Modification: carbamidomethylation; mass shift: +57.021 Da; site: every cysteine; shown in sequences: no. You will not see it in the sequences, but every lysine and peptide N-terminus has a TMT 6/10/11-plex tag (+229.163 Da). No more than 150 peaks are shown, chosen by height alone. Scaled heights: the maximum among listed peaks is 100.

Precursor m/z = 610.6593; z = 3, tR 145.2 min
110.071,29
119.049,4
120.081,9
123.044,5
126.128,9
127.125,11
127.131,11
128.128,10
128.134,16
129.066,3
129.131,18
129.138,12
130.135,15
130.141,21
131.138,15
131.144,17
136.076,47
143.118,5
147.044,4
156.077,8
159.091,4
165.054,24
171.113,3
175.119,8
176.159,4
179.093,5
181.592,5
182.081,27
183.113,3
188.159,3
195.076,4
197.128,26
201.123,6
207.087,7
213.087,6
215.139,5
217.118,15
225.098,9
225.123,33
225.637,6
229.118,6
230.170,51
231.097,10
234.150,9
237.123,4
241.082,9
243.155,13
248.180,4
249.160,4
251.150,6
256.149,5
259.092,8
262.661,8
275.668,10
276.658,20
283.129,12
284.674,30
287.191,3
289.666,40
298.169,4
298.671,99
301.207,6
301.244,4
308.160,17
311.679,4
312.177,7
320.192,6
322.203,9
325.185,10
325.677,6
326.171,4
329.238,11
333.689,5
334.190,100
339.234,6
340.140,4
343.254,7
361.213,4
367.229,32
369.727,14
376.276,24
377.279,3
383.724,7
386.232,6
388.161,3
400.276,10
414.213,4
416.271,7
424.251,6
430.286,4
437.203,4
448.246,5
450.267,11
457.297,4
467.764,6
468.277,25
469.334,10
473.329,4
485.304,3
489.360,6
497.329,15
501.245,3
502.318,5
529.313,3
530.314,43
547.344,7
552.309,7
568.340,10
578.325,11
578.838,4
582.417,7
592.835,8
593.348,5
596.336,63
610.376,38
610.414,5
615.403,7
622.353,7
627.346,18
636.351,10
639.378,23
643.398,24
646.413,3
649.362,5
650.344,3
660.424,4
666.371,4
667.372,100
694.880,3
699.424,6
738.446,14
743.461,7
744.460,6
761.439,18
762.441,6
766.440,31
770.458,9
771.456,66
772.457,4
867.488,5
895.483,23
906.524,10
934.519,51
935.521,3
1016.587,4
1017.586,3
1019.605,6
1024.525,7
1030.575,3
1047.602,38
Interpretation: VSNLQYLHSYLTY
Probability: 99%
Modified residues: only the fixed ones
Precursor error: -0.1 ppm
Intensity explained: 33%
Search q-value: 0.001
Specificity: one end was not made by the enzyme
Explained peaks:
771.456	b5
230.170	intact tag
934.519	b6
136.076	Y immonium
530.314	b3
1047.602	b7
110.071	H immonium
182.081	y1
643.398	b4
130.141	reporter ion
627.346	b9-H2O++
129.131	reporter ion
131.144	reporter ion
128.134	reporter ion
131.138	reporter ion
130.135	reporter ion
129.138	reporter ion
283.129	y2
127.131	reporter ion
127.125	reporter ion
329.238	b1
636.351	b9++
906.524	a6
128.128	reporter ion
126.128	reporter ion
592.835	b8++
416.271	b2
615.403	a4
743.461	a5
744.460	a5 isotope
1019.605	a7
502.318	a3
301.244	a1
414.213	YLH internal
772.457	b5 isotope
1030.575	b7-NH3
935.521	b6 isotope
388.161	HSY internal
501.245	y12+++

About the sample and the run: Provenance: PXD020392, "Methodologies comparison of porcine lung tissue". The sample analysed here came from Sus scrofa domesticus. Cleaved with trypsin. MS instrument: Orbitrap Fusion Lumos | fragmentation: HCD.